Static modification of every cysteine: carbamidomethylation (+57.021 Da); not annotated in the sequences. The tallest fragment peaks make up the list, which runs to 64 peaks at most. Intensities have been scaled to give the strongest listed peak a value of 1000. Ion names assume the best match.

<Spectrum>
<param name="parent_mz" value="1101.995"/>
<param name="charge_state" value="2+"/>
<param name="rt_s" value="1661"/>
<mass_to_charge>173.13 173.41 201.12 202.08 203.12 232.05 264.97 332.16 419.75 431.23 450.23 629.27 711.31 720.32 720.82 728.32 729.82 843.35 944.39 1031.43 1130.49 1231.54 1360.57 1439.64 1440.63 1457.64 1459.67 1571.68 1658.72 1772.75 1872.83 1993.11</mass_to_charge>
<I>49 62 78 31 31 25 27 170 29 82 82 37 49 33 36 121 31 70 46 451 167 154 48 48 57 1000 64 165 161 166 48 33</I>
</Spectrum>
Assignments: 450.23 y4, 728.32 y6, 843.35 y7, 944.39 y8, 1031.43 y9, 1130.49 y10, 1231.54 y11, 1360.57 y12, 1457.64 y13, 1571.68 y14, 1658.72 y15, 1772.75 y16, 201.12 b2, 332.16 b3, 431.23 b4, 1439.64 y13-H2O, 1440.63 y13-NH3, 720.32 y13-H2O^2, 173.13 a2, 202.08 NS internal, 720.82 y13-H2O^2+i
ID: TVMVNSNPETVSTDYDTSSR (99%)
Mods: none; Formula: C89H143N25O38S; Theoretical neutral mass: 2201.9747 Da; Intensity explained: 88%; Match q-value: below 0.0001; Protein's organism: Ferrimicrobium acidiphilum; Observed mass: 2201.975 Da; Order not fixed by the main ion series: T1-V2, Y15-D16, T17-R20

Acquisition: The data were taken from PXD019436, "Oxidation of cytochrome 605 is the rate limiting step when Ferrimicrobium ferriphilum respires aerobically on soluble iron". The material is from Ferrimicrobium acidiphilum DSM 19497. The sample: strain: DSM 19497; material: cells. Peptides were generated by digestion with trypsin. Instrument and fragmentation method: Orbitrap Fusion, HCD.